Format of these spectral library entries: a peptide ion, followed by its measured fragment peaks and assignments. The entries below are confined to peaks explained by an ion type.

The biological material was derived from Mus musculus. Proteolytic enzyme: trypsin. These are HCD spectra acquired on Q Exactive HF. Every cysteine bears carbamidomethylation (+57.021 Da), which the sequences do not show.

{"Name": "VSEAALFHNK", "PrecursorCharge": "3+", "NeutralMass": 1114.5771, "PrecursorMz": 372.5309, "mz_array": [129.102,398.213,147.112,261.155,130.086,120.081,545.280,288.118,800.434,729.395,500.247,159.112,658.362,244.128,512.258,381.184,187.107,387.187], "intensity_array": [100,52,52,52,47,41,37,33,23,22,21,21,15,14,12,12,11,5], "label": ["y1-H2O+","y3+","y1+","y2+","y1-NH3+","immonium F","y4+","int. SEA","y7+","y6+","y9-NH3++","a2+","y5+","y2-NH3+","int. LFHN","y3-NH3+","b2+","b4+"]}
Chance of being right: 99%

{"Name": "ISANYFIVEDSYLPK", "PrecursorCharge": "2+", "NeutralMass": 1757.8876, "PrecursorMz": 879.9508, "mz_array": [244.165,129.102,136.075,120.081,147.112,1210.619,950.472,1063.560,201.123,130.086,183.112,851.409,254.148,173.127,436.179,607.342,226.154,273.118,349.148,386.203,357.246], "intensity_array": [100,59,53,48,48,35,34,30,29,27,25,21,20,20,19,18,18,18,15,15,9], "label": ["y2+","y1-H2O+","immonium Y","immonium F","y1+","y10+","y8+","y9+","b2+","y1-NH3+","b2-H2O+","y7+","b3-H2O+","a2+","int. SANY","y5+","y2-H2O+","int. SAN","int. ANY","b4+","y3+"]}
Chance of being right: 90%

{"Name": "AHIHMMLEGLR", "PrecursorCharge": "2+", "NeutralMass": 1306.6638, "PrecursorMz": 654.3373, "mz_array": [209.102,986.485,175.118,322.186,849.422,1099.569,181.108,718.385,345.224,513.227,304.176], "intensity_array": [100,59,38,37,31,22,16,10,6,5,4], "label": ["b2+","y8+","y1+","b3+","y7+","y9+","a2+","y6+","y3+","int. IHMM","b3-H2O+"]}
Chance of being right: 99%

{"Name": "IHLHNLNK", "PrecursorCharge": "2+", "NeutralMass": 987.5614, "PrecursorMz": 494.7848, "mz_array": [251.149,129.102,223.154,738.423,625.343,365.190,130.085,147.112,261.155,252.107,438.244,364.231,615.327,244.128,488.277,501.284,228.131,308.169,388.209,200.137,374.241,608.309], "intensity_array": [100,68,38,30,28,25,21,21,21,20,18,18,13,10,7,6,5,5,5,4,4,3], "label": ["b2+","y1-H2O+","a2+","y6+","y5+","int. LHN","y1-NH3+","y1+","y2+","int. HN","y7++","b3+","b5+","y2-NH3+","y4+","b4+","int. NL","b5++","int. HLH","int. NL-CO","y3+","y5-NH3+"]}
Chance of being right: 99%